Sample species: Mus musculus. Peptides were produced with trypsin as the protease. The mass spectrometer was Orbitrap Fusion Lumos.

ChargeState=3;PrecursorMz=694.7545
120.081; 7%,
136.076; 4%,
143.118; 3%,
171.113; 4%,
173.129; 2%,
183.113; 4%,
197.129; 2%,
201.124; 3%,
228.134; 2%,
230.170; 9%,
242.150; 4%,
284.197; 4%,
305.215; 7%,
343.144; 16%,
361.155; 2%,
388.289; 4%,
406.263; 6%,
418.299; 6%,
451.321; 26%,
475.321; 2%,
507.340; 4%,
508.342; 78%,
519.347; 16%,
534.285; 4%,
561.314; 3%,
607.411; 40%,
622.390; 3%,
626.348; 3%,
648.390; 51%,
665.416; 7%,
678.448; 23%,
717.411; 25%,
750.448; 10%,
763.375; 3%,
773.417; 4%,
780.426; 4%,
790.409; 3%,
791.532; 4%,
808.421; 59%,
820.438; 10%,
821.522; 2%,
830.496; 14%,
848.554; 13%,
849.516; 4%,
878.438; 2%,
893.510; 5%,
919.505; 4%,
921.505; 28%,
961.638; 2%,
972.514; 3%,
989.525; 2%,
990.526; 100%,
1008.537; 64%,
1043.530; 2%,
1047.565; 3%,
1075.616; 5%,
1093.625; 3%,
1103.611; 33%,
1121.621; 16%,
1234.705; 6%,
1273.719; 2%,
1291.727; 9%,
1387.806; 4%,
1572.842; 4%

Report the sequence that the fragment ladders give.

The precursor at m/z 694.7545, charge 3+, has a neutral mass of 2081.242 Da.

y-ion series, C-terminus onward, starting at 19.018 (water plus a proton):
y1 451.321: +432.303 = K(+304.21)
y2 508.342: +57.021 = G
y3 607.411: +99.069 = V
y4 678.448: +71.037 = A
y5 791.532: +113.084 = L/I
y6 848.554: +57.022 = G
y7 961.638: +113.084 = L/I
The last y ion falls 1120.61 short of MH+, which corresponds to a stretch of undetermined residues

Reading the b ions from the N-terminus, with a proton (1.007) as the start:
b1 406.263: +405.256 = T with the terminal +304.21
b2 519.347: +113.084 = L/I
b3 648.390: +129.043 = E
b4 808.421: +160.031 = C(+57.02)
b5 921.505: +113.084 = L/I
b6 1008.537: +87.032 = S
b7 1121.621: +113.084 = L/I
b8 1234.705: +113.084 = L/I
b9 1291.727: +57.022 = G

The match is (+304.21)-TIEC(+57.02)ISLIGLAVGK(+304.21) (calculated mass 2081.242 Da). These steps cannot tell L from I.

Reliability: 99%
Peak annotations: 990.53 [b6-H2O] | 508.34 [y2] | 1008.54 [b6] | 808.42 [b4] | 648.39 [b3] | 607.41 [y3] | 1103.61 [b7-H2O] | 921.51 [b5] | 451.32 [y1] | 678.45 [y4] | 1121.62 [b7] | 519.35 [b2] | 343.14 [C(+57.02)IS-H2O internal] | 830.50 [y13-NH3 2+] | 848.55 [y6] | 1291.73 [b9] | 305.22 [whole tag] | 406.26 [b1] | 1234.71 [b8] | 893.51 [a5] | 791.53 [y5] | 183.11 [IS-H2O internal] | 171.11 [IG internal] | 284.20 [LIG internal] | 242.15 [GLA internal] | 780.43 [a4] | 143.12 [IG-CO internal] | 1093.63 [a7] | 790.41 [b4-H2O] | 201.12 [IS internal] | 961.64 [y7] | 228.13 [AVG internal] | 173.13 [IS-CO internal] | 1273.72 [b9-H2O] | 361.16 [C(+57.02)IS internal]